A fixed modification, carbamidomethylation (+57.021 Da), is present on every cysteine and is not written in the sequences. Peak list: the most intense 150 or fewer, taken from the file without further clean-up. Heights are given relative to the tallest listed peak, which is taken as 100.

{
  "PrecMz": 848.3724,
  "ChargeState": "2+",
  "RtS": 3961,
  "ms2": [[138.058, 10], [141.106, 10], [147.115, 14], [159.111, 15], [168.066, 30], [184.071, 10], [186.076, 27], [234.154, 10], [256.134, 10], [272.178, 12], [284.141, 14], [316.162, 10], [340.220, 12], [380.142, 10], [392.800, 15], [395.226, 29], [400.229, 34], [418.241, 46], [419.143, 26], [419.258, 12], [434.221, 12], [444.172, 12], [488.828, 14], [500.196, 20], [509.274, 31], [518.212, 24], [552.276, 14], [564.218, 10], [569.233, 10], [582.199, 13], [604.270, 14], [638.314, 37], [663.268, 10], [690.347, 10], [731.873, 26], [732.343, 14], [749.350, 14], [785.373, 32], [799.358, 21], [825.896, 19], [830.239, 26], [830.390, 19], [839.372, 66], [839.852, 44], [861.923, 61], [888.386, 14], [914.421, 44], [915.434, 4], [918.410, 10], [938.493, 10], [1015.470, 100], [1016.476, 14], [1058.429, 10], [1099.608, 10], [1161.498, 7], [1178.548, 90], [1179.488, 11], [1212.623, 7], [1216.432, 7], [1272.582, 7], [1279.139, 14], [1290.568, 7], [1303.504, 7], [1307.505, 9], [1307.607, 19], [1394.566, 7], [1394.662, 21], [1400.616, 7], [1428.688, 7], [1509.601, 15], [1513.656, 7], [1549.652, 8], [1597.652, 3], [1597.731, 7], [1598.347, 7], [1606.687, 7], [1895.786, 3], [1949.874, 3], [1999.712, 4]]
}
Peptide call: VSDSEYTEFENFTK, 0.99
Elemental formula: C75H106N16O29
Mass error: -0.5 ppm
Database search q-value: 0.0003
Residues whose order the peaks leave open: V1-E5, F12-T13
Fragment matches:
| m/z | ion |
|---|---|
| 147.12 | y1 |
| 395.23 | y3 |
| 509.27 | y4 |
| 638.31 | y5 |
| 785.37 | y6 |
| 914.42 | y7 |
| 1015.47 | y8 |
| 1178.55 | y9 |
| 518.21 | b5 |
| 1058.43 | b9 |
| 1549.65 | b13 |
| 1161.50 | y9-NH3 |
| 1290.57 | y10-NH3 |
| 500.20 | b5-H2O |
| 663.27 | b6-H2O |
| 159.11 | a2 |
| 839.37 | p-H2O^2+ |
| 839.85 | p-NH3^2+ |
| 380.14 | int. SEY |
| 419.14 | int. SDSE |
| 1016.48 | y8 M+1 |

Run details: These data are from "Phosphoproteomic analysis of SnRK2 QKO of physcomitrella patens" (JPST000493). The sample: organism: Physcomitrella patens. Digestion was done with trypsin. Instrument for these spectra: TripleTOF 5600.